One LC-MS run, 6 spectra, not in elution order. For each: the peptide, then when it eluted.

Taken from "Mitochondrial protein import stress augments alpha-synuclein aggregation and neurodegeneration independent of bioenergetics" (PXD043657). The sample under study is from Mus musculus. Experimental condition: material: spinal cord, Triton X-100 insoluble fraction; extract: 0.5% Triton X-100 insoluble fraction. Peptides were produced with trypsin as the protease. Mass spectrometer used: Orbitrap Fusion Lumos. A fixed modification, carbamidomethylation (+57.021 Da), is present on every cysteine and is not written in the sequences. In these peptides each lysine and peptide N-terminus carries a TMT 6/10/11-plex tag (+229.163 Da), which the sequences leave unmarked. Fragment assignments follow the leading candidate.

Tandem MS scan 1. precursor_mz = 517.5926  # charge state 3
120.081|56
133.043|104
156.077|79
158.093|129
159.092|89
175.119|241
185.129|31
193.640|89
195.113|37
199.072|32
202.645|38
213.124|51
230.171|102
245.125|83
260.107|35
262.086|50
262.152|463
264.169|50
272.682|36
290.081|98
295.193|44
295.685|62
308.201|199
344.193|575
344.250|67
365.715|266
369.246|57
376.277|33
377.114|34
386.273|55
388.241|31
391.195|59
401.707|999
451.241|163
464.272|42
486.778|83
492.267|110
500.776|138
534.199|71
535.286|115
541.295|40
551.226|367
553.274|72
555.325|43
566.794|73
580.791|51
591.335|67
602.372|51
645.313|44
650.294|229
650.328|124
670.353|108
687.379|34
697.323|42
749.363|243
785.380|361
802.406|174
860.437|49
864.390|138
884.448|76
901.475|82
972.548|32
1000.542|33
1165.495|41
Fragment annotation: 175.119 (y1+) | 262.152 (y2+) | 391.195 (y3+) | 551.226 (y4+) | 650.294 (y5+) | 749.363 (y6+) | 864.390 (y7+) | 1165.495 (y9+) | 386.273 (b1+) | 193.640 (b1++) | 687.379 (b3+) | 344.193 (b3++) | 802.406 (b4+) | 401.707 (b4++) | 901.475 (b5+) | 451.241 (b5++) | 1000.542 (b6+) | 500.776 (b6++) | 580.791 (b7++) | 645.313 (b8++) | 158.093 (y1-NH3+) | 245.125 (y2-NH3+) | 534.199 (y4-NH3+) | 555.325 (b2-NH3+) | 670.353 (b3-NH3+) | 785.380 (b4-NH3+) | 884.448 (b5-NH3+) | 492.267 (b6-NH3++) | 972.548 (a6+) | 260.107 (VC internal) | 262.086 (CE-CO internal) | 290.081 (CE internal) | 377.114 (CES internal) | 133.043 (C(cam) immonium) | 159.092 (W immonium) | 230.171 (tag ion)
Best match: RWDDVVCESR (99%)
RT (min): 59.3

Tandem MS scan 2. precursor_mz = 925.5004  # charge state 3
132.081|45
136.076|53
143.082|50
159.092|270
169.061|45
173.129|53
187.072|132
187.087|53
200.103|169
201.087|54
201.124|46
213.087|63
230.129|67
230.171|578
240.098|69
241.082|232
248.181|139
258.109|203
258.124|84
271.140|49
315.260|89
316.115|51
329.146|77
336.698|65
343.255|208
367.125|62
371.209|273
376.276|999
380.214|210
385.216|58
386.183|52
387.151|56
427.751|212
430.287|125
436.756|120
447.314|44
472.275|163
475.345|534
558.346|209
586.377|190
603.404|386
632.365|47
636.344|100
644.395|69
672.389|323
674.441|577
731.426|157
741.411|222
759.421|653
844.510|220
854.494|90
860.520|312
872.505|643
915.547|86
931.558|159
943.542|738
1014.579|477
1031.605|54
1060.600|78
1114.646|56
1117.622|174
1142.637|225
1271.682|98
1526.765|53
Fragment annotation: 376.276 (y1+) | 475.345 (y2+) | 603.404 (y3+) | 674.441 (y4+) | 860.520 (y5+) | 931.558 (y6+) | 1060.600 (y7+) | 1117.622 (y8+) | 343.255 (b1+) | 430.287 (b2+) | 558.346 (b3+) | 672.389 (b4+) | 759.421 (b5+) | 872.505 (b6+) | 943.542 (b7+) | 1014.579 (b8+) | 1142.637 (b9+) | 1271.682 (b10+) | 586.377 (y3-NH3+) | 741.411 (b5-H2O+) | 854.494 (b6-H2O+) | 1526.765 (b13-H2O+) | 315.260 (a1+) | 644.395 (a4+) | 731.426 (a5+) | 844.510 (a6+) | 915.547 (a7+) | 1114.646 (a9+) | 143.082 (AA internal) | 169.061 (EG-H2O internal) | 173.129 (SL-CO internal) | 187.072 (EG internal) | 200.103 (AQ internal) | 201.087 (EA internal) | 201.124 (SL internal) | 230.129 (AW-CO internal) | 240.098 (QE-H2O internal) | 258.109 (QE internal) | 258.124 (AW internal) | 271.140 (AAQ internal) | 316.115 (EEG internal) | 329.146 (AQE internal) | 386.183 (WAQ internal) | 387.151 (QEE internal) | 159.092 (W immonium) | 230.171 (tag ion)
Best match: LSQNSLAAQEEGSLGEAWAQVK (99%)
RT (min): 108.2

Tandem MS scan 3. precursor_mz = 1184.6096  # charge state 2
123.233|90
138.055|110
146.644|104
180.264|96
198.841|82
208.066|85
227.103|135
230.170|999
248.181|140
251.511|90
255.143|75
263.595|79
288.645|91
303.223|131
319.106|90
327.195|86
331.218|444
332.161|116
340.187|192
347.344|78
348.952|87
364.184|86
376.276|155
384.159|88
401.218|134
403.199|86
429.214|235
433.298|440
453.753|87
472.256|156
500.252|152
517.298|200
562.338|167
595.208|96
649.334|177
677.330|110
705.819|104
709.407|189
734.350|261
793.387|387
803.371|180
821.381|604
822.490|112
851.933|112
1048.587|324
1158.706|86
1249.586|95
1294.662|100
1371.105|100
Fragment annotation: 376.276 (y1+) | 433.298 (y2+) | 562.338 (y3+) | 709.407 (y4+) | 822.490 (y5+) | 1048.587 (y7+) | 331.218 (b1+) | 517.298 (b2+) | 677.330 (b3+) | 734.350 (b4+) | 821.381 (b5+) | 1249.586 (b9+) | 803.371 (b5-H2O+) | 303.223 (a1+) | 649.334 (a3+) | 793.387 (a5+) | 227.103 (PE internal) | 332.161 (PYA internal) | 340.187 (PEL internal) | 403.199 (PYAA internal) | 429.214 (PPYA internal) | 500.252 (PPYAA internal) | 230.170 (tag ion)
Best match: TWCGSPPYAAPELFEGK (99%)
RT (min): 111.5

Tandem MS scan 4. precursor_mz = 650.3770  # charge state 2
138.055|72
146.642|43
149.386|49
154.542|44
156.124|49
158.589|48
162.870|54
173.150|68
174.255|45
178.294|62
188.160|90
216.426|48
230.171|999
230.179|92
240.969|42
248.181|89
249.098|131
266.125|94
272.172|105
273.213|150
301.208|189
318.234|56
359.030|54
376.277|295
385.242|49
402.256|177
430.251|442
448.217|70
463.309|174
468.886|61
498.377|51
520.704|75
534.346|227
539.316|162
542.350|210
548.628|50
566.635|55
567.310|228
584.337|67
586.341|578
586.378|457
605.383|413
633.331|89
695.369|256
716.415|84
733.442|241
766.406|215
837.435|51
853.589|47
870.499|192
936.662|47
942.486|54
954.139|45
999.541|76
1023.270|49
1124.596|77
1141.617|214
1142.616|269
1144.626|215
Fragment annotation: 376.277 (y1+) | 463.309 (y2+) | 534.346 (y3+) | 605.383 (y4+) | 733.442 (y5+) | 870.499 (y6+) | 999.541 (y7+) | 301.208 (b1+) | 430.251 (b2+) | 567.310 (b3+) | 695.369 (b4+) | 766.406 (b5+) | 837.435 (b6+) | 716.415 (y5-NH3+) | 273.213 (a1+) | 402.256 (a2+) | 539.316 (a3+) | 266.125 (HQ internal) | 230.171 (tag ion)
Best match: AEHQAASK (99%)
RT (min): 14.2

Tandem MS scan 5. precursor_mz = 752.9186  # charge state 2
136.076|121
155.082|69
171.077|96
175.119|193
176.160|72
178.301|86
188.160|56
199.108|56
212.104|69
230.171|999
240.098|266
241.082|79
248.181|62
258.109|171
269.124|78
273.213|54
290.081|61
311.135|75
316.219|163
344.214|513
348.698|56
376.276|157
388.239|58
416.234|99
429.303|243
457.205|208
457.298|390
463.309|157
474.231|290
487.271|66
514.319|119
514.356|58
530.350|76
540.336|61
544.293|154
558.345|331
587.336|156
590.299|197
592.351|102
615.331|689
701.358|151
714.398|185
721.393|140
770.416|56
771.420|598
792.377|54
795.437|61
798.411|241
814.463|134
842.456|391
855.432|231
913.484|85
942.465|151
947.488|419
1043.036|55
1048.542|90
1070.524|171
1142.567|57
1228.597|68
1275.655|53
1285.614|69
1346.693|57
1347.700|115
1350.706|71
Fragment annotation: 376.276 (y1+) | 463.309 (y2+) | 592.351 (y3+) | 721.393 (y4+) | 947.488 (y6+) | 1048.542 (y7+) | 344.214 (b1+) | 457.298 (b2+) | 558.345 (b3+) | 913.484 (b6+) | 540.336 (b3-H2O+) | 316.219 (a1+) | 429.303 (a2+) | 530.350 (a3+) | 230.171 (tag ion)
Best match: NLTPEEESK (99%)
RT (min): 58.1

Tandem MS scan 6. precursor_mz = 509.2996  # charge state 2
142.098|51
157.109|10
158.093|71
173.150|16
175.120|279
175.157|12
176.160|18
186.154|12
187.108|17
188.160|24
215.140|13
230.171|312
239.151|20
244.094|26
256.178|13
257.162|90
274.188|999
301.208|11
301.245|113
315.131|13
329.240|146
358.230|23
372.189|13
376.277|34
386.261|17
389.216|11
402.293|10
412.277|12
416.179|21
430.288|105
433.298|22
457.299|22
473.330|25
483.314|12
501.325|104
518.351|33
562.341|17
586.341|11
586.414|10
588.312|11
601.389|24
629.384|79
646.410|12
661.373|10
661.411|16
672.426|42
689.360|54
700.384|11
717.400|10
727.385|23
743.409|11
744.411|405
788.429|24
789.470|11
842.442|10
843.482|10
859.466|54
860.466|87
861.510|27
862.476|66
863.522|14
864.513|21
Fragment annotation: 175.120 (y1+) | 274.188 (y2+) | 389.216 (y3+) | 588.312 (y5+) | 689.360 (y6+) | 329.240 (b1+) | 430.288 (b2+) | 501.325 (b3+) | 629.384 (b4+) | 744.411 (b5+) | 843.482 (b6+) | 157.109 (y1-H2O+) | 158.093 (y1-NH3+) | 256.178 (y2-H2O+) | 257.162 (y2-NH3+) | 372.189 (y3-NH3+) | 412.277 (b2-H2O+) | 483.314 (b3-H2O+) | 727.385 (b5-NH3+) | 301.245 (a1+) | 402.293 (a2+) | 473.330 (a3+) | 601.389 (a4+) | 244.094 (QD internal) | 315.131 (AQD internal) | 416.179 (TAQD internal) | 230.171 (tag ion)
Best match: VTAQDVR (99%)
RT (min): 28.5